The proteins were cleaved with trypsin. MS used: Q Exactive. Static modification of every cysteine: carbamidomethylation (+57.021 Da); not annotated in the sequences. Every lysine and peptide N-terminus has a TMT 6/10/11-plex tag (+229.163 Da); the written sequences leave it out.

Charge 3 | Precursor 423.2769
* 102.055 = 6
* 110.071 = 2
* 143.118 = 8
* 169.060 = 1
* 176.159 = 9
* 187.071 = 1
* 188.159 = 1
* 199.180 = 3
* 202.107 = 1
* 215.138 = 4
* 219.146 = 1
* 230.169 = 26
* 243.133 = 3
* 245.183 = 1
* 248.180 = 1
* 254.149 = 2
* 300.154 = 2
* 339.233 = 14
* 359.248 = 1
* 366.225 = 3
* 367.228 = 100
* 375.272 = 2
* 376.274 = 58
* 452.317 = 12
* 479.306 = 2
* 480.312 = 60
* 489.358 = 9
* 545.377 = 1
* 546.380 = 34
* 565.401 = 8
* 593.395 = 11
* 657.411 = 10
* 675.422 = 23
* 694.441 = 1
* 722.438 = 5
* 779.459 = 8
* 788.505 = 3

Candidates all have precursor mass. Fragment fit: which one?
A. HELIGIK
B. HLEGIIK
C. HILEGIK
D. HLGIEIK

(C)
How many b and y ions does each candidate match? 7 for A, 7 for B, 11 for C and 7 for D.

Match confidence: secure, 99%
Explained peaks: 367.228 (b1); 480.312 (b2); 376.274 (y1); 546.380 (y3); 230.169 (intact tag); 675.422 (y4); 339.233 (a1); 452.317 (a2); 593.395 (b3); 657.411 (y4-H2O); 489.358 (y2); 565.401 (a3); 779.459 (b5); 102.055 (Imm-E); 722.438 (b4); 215.138 (int(LE-CO)); 243.133 (int(LE)); 788.505 (y5); 110.071 (Imm-H); 300.154 (int(LEG)); 169.060 (int(EG-H2O)); 359.248 (y1-NH3); 187.071 (int(EG)); 694.441 (a4); 245.183 (y2^2)